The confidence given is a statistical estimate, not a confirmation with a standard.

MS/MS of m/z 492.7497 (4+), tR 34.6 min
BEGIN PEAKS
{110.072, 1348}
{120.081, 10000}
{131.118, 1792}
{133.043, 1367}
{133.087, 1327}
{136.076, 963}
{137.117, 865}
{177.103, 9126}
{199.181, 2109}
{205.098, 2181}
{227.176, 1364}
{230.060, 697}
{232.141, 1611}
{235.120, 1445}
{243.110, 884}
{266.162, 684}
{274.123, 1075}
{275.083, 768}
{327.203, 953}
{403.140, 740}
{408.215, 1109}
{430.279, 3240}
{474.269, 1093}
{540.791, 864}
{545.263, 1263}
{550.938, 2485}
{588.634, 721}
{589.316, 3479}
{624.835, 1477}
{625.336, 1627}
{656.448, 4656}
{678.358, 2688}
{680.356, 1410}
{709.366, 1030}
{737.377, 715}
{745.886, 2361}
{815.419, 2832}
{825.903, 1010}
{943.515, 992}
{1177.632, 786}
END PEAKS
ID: GFLC(+57.02)NQAPHKHGFLEGR (prob. 99%)
Mods: carbamidomethylation on C4; Elemental formula: C87H130N28O23S; Error: +5.7 ppm; Share of listed intensity explained: 74%; Observed mass: 1966.970 Da
Assigned peaks:
ion	m/z
Imm-F	120.081
a2	177.103
y10²⁺	589.316
y7	815.419
y6	678.358
y14³⁺	550.938
y13²⁺	745.886
b2	205.098
y11²⁺ 13C	625.336
y2	232.141
y11²⁺	624.835
PH internal	235.120
y12-NH3²⁺	680.356
Imm-C(cam)	133.043
Imm-H	110.072
y7²⁺	408.215
y4	474.269
LC(+57.02) internal	274.123
y14²⁺	825.903
y8	943.515
NQ internal	243.110
y9²⁺	540.791
y10	1177.632
C(+57.02)N internal	275.083
C(+57.02)NQ internal	403.140
y15³⁺	588.634
y13-NH3²⁺	737.377
HK internal	266.162

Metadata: The sample is from Homo sapiens. Conditions of this sample: extract: whole proteome; method: triplex SILAC (light/medium/heavy), basic reversed-phase fractionation, Q Exactive; silac mix: light DMSO, medium lenalidomide 1 uM, heavy lenalidomide 10 uM; fraction: 13. The enzyme used for digestion was trypsin. The method of fragmentation was HCD.